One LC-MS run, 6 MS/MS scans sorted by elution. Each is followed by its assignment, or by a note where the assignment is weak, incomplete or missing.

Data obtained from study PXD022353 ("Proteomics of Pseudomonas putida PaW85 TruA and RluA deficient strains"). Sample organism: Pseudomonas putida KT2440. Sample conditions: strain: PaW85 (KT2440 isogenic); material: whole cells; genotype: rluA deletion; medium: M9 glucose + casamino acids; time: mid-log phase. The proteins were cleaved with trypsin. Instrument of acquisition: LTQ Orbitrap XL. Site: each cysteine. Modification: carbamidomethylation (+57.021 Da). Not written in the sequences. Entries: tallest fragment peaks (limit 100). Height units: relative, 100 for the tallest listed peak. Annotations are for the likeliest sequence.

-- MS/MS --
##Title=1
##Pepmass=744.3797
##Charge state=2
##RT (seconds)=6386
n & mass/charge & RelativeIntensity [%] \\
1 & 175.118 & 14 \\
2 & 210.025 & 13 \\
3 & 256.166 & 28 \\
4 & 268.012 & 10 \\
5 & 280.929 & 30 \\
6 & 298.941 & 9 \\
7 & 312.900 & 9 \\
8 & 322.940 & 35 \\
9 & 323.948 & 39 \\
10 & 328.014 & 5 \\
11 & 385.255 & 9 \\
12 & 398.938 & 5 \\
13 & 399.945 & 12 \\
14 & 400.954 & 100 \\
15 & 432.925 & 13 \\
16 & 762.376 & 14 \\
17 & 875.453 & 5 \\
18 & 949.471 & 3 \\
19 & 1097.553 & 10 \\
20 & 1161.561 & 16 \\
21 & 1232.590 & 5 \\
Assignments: 175.118 = y1, 256.166 = b3, 385.255 = y3, 762.376 = y6, 875.453 = y7, 1097.553 = y10-CH4SO, 1161.561 = y10, 1232.590 = y11
Candidate: AALAGNDLTEM(ox)PIR [high]
Molecular formula: C62H106N18O22S | Matched intensity: 26% | Source protein: 6-phosphogluconolactonase (pgl, Q9EV79) | Residues: 216-229 | Order not fixed by the main ion series: A1-L3, G5-D7, T9-M11, P12-I13

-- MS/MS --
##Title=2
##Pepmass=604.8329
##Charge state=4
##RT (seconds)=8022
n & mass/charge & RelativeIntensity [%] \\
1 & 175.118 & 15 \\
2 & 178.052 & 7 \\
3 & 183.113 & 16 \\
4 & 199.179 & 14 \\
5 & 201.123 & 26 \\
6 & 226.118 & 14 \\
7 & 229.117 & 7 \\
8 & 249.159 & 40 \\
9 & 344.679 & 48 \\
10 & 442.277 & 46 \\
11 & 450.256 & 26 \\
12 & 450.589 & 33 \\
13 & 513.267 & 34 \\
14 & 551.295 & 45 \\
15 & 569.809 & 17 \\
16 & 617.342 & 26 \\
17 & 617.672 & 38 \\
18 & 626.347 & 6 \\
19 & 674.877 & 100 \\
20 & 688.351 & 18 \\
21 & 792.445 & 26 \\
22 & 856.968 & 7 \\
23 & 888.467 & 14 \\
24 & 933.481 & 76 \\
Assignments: 175.118 = y1, 183.113 = a2, 201.123 = TV internal, 229.117 = ID internal, 344.679 = y6²⁺, 450.256 = y12³⁺, 450.589 = y12³⁺+i, 513.267 = y9²⁺, 551.295 = y5, 569.809 = y10²⁺, 617.342 = y16³⁺, 617.672 = y16³⁺+i, 626.347 = y11²⁺, 674.877 = y12²⁺, 688.351 = y6, 888.467 = y8
Candidate: (pyro)-QVIDKPFEKPLLHTVHGVGYR [high]
Molecular formula: C113H174N30O29 | Matched intensity: 67% | Source protein: DNA-binding response regulator (colR, Q88PE9) | Residues: 199-219 | Order not fixed by the main ion series: Q1-K5, P6-K9, T14-V15, G17-Y20

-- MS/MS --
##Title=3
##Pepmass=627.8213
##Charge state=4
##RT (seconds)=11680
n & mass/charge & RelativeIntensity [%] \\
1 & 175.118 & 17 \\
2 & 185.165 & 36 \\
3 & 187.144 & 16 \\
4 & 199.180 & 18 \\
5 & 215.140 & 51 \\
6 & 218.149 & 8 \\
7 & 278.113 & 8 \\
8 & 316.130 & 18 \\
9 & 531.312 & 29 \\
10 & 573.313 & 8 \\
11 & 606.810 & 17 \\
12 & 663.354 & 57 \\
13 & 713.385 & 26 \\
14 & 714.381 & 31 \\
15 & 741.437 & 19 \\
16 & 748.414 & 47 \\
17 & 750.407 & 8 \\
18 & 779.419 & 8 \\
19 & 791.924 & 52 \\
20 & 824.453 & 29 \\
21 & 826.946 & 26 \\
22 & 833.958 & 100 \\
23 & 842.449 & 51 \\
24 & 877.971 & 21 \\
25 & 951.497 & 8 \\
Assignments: 175.118 = y1, 606.810 = y10²⁺, 663.354 = y11²⁺, 748.414 = y13²⁺, 791.924 = y14²⁺, 842.449 = y15²⁺, 877.971 = y16²⁺, 951.497 = y8
Candidate: ESYNLFATSGILFNHESPLRGR [low]; ESYNIFATSGILFNHESPLRGR [low]
I/L variants: identical fragment masses.

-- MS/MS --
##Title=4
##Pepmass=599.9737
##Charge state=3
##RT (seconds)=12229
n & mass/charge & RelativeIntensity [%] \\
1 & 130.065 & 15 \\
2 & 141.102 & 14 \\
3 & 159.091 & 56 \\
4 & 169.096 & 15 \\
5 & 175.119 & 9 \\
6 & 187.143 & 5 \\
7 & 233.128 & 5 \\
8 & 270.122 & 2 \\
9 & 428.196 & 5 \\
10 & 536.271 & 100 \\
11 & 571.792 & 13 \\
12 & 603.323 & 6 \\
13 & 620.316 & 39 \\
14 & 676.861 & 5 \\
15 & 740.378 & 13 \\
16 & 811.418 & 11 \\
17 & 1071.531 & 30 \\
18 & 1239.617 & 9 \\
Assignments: 141.102 = PA-CO internal, 159.091 = immonium W, 169.096 = PA internal, 175.119 = y1, 428.196 = b4-H2O, 536.271 = y8²⁺, 571.792 = y9²⁺, 603.323 = y4, 620.316 = y10²⁺, 676.861 = y11²⁺, 740.378 = y5, 811.418 = y6, 1071.531 = y8, 1239.617 = y10
Candidate: ASWTLPAPYAHWLER [very high]
Molecular formula: C86H120N22O21 | Matched intensity: 92% | Source protein: XenA (xenA, Q88NF7) | Residues: 347-361 | Order not fixed by the main ion series: A1-T4, P8-Y9, W12-E14

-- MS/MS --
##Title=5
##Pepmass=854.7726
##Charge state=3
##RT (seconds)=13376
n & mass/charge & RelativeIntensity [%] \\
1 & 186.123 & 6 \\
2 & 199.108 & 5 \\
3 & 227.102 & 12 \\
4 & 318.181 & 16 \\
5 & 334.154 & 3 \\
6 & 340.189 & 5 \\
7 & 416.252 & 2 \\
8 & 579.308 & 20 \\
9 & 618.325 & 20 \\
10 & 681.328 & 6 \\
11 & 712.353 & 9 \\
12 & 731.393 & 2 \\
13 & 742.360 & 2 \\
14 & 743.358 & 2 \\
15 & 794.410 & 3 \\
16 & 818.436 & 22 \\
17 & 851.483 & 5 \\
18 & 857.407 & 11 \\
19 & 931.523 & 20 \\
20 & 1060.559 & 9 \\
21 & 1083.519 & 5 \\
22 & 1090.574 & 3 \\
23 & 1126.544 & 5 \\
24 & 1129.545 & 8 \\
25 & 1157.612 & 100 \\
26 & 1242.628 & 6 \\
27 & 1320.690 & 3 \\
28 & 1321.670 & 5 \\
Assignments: 199.108 = PE-CO internal, 227.102 = PE internal, 318.181 = b3, 340.189 = PEL internal, 579.308 = y10²⁺, 618.325 = y5, 731.393 = y6, 818.436 = y7, 931.523 = y8, 1060.559 = y9, 1129.545 = b11, 1157.612 = y10, 1242.628 = b12, 1320.690 = y11
Candidate: VAFMPQGLGNNLYPELSISENIR [high]
Molecular formula: C114H180N30O35S | Matched intensity: 79% | Source protein: Ribosome-associated ATPase (rbbA, Q88CH4) | Residues: 82-104 | Order not fixed by the main ion series: V1-F3, M4-N11, S19-R23

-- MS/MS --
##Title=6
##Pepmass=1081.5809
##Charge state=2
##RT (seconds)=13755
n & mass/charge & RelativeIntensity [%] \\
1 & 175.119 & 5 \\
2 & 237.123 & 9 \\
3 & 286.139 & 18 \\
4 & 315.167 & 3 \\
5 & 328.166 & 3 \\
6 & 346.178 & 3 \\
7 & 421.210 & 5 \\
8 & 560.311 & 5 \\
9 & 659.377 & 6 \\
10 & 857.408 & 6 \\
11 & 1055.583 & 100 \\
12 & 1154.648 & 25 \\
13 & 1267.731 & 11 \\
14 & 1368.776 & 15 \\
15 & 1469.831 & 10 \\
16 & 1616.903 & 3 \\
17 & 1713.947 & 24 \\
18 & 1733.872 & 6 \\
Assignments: 175.119 = y1, 286.139 = b3, 328.166 = PFT-H2O internal, 346.178 = PFT internal, 560.311 = PFTTL internal, 659.377 = PFTTLV internal, 1055.583 = y10, 1154.648 = y11, 1267.731 = y12, 1368.776 = y13, 1469.831 = y14, 1616.903 = y15, 1713.947 = y16
Candidate: VADYPFTTLVPNLGVVSVDR [high]
Molecular formula: C99H156N24O30 | Matched intensity: 89% | Source protein: GTPase Obg (obg, Q88Q08) | Residues: 186-205 | Order not fixed by the main ion series: V1-D3, P11-D19